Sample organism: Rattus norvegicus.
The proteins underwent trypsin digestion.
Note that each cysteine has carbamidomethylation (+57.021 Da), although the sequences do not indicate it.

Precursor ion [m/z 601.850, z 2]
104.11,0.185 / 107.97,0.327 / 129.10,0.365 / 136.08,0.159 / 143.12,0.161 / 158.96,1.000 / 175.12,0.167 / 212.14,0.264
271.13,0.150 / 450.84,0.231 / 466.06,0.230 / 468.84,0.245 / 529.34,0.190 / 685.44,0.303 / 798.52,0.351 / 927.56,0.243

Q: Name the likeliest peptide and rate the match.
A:
#1 M[Oxidation]KELGVGLALR	high

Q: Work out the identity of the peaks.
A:
175.12	y1
212.14	b2-CH4SO
529.34	y5
685.44	y7
798.52	y8
927.56	y9

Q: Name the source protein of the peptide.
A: Fatty acid-binding protein 5 (Fabp5, P55053), residues 23 to 33.

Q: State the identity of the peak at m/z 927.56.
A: At m/z 927.56: y9, corresponding to the last 9 residues (ELGVGLALR), charge 1+.

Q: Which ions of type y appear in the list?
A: y1, y5, y7, y8 and y9.